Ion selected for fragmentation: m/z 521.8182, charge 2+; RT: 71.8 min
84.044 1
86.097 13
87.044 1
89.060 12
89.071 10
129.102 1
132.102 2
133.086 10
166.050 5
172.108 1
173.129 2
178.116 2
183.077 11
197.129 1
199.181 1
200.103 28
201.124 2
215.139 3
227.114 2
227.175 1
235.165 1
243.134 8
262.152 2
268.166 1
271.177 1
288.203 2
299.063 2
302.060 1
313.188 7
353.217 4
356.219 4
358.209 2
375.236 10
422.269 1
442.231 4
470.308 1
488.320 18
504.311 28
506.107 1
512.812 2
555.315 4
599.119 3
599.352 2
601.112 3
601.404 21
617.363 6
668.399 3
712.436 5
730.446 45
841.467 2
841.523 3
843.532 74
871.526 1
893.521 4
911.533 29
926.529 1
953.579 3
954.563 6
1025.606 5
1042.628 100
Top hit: AQLELISRI
Match confidence: tentative
Not ruled out: AQLELISRL (tentative)
Marked peaks under the best match: Imm-E-H2O at 84.044 | Imm-L/I at 86.097 | y1 at 132.102 | a2 at 172.108 | internal IS-CO at 173.129 | b2-NH3 at 183.077 | internal LI-CO at 199.181 | b2 at 200.103 | internal IS at 201.124 | internal LE-CO at 215.139 | internal LI at 227.175 | internal LE at 243.134 | y2-NH3 at 271.177 | y2 at 288.203 | b3 at 313.188 | internal LEL at 356.219 | y3-NH3 at 358.209 | y3 at 375.236 | y7^2+ at 422.269 | b4 at 442.231 | y4-H2O at 470.308 | y4 at 488.320 | precursor-H2O^2+ at 512.812 | b5 at 555.315 | y5 at 601.404 | b6 at 668.399 | y6-H2O at 712.436 | y6 at 730.446 | y7 at 843.532 | b8-H2O at 893.521 | b8 at 911.533 | y8-H2O at 953.579 | y8-NH3 at 954.563 | precursor at 1042.628

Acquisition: The analysed material came from Homo sapiens. Sample conditions: run type: fraction series; strain: SK-N-MC expressing HLA-A*02:01; material: cells; health: Ewing sarcoma; treatment: untreated; extract: HLA class I peptides (bb7.2 immunoprecipitation); fraction: 6. The peptides were not produced by a protease digestion step. Source instrument: Orbitrap Fusion.